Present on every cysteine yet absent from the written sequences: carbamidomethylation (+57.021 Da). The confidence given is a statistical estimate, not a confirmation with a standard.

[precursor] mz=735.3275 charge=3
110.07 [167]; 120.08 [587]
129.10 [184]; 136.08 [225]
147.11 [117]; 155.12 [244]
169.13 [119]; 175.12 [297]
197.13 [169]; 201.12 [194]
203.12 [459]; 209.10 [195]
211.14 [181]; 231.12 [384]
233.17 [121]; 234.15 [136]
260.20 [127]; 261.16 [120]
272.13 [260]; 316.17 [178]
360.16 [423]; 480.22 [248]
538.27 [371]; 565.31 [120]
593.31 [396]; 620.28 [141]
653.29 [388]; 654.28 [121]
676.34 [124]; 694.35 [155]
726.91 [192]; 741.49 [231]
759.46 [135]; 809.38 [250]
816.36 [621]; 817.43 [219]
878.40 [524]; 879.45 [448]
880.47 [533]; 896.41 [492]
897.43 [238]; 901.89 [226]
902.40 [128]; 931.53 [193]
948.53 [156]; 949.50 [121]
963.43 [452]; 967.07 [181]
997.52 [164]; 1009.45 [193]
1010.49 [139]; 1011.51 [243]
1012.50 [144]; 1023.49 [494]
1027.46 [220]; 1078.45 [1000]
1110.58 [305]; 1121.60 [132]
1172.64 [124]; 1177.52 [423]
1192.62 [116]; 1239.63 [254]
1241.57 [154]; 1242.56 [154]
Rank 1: AHAEALTDSMVDFYDEFSR (near certain)
PTMs: none | Molecular formula: C96H138N24O34S | Calculated mass: 2202.9528 Da | Error: +3.6 ppm | Share of listed intensity explained: 52% | Backbone bonds with an ion: 13 of 18 | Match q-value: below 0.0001 | Precursor neutral mass: 2202.961 Da | Order not fixed by the main ion series: A1-H2, A3-A5, E16-S18
Assignments: 110.07 [imm H] | 120.08 [imm F] | 136.08 [imm Y] | 175.12 [y1+] | 203.12 [internal MV-CO] | 209.10 [b2+] | 231.12 [internal MV] | 272.13 [internal AEA] | 480.22 [b5+] | 538.27 [y4+] | 593.31 [b6+] | 653.29 [y5+] | 676.34 [b7-H2O+] | 694.35 [b7+] | 809.38 [b8+] | 816.36 [y6+] | 878.40 [b9-H2O+] | 896.41 [b9+] | 963.43 [y7+] | 1009.45 [b10-H2O+] | 1027.46 [b10+] | 1078.45 [y8+] | 1177.52 [y9+] | 1241.57 [b12+]

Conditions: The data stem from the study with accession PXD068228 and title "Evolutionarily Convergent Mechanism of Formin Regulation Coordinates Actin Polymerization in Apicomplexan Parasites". Origin (species): Toxoplasma gondii ME49. Sample details: strain: ME49; extract: in-gel tryptic digest. The digestion used trypsin. Analysis was carried out on Orbitrap Eclipse.